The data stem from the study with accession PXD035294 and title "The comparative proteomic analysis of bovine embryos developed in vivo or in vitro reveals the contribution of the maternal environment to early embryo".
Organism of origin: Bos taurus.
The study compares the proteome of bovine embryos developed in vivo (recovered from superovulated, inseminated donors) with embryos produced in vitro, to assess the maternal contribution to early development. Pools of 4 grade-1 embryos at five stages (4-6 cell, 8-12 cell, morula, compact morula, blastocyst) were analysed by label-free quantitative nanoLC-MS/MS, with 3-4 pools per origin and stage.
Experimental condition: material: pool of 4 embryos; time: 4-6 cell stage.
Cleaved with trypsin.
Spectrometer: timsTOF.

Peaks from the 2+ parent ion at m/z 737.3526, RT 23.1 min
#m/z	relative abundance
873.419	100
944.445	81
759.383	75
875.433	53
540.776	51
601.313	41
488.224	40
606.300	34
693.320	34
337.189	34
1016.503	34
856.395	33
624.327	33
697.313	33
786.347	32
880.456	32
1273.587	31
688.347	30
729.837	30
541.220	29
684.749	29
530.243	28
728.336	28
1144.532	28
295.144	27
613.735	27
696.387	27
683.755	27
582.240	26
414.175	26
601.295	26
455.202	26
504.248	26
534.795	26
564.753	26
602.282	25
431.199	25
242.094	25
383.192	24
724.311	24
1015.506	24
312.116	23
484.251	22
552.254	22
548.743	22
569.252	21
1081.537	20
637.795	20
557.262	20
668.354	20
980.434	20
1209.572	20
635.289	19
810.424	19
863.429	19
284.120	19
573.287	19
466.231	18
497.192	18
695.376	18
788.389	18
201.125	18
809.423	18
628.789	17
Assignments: y3 431.199, y4 488.224, y5 601.313, y6 688.347, y7 759.383, y8 873.419, y9 944.445, y10 1015.506, y11 1144.532, y12 1273.587, b2 201.125, b5 530.243, y3-NH3 414.175, y8-CH4SO 809.423, y8-NH3 856.395, y9-CH4SO 880.456, y12-NH3(2+) 628.789, b7-H2O 697.313, precursor-H2O(2+) 728.336
Potential peptides:
1. SLEEAANASLGHM[Oxidation]K (near certain, 99%)
Mods: oxidation on M13; Formula: C60H100N18O23S; Theoretical neutral mass: 1472.6929 Da; Matched intensity: 38%; Bond coverage: 10 of 13; Species: Bos taurus; Order taken from the database: S1-L2, H12-K14